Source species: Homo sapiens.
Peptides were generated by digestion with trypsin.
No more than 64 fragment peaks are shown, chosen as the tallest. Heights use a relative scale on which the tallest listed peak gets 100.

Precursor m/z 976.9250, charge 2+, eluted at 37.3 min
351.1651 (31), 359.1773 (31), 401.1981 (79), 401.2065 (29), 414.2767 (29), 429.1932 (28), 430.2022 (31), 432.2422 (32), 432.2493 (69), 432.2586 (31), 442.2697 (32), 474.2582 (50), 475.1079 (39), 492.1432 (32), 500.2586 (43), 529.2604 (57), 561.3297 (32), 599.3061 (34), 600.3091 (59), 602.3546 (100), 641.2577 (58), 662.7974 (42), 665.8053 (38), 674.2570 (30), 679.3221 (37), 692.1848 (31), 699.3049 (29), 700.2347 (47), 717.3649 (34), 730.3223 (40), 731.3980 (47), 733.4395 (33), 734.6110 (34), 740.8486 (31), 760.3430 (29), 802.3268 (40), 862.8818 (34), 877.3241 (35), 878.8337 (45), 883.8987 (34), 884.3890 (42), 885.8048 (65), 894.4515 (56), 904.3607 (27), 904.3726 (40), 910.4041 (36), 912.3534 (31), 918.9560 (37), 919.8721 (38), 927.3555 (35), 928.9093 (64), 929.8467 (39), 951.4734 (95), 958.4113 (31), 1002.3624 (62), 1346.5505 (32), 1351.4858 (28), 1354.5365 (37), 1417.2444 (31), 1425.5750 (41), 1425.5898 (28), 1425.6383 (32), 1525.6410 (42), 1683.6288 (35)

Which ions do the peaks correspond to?
- 432.2422: y4
- 602.3546: y6 +GI
- 731.3980: y7 +E
- 894.4515: y8 +Y
- 951.4734: y9 +G
- 1354.5365: y11 +C(cam)Y(ph)
- 1425.5750: y12 +A
- 883.8987: y15^2 +IEV
- 429.1932: b4
- 599.3061: b6 +VA
- 1002.3624: b8 +C(cam)Y(ph)
- 1351.4858: b11 +GYE

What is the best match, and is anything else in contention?
  ADIEVAC(cam)Y(ph)GYEGIDAVK: 0.99

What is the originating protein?
Eukaryotic translation initiation factor 2 subunit 1 (EIF2S1, P05198), residues 193 to 209.

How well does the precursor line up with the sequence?
+4.1 ppm, based on a calculated m/z of 976.9210.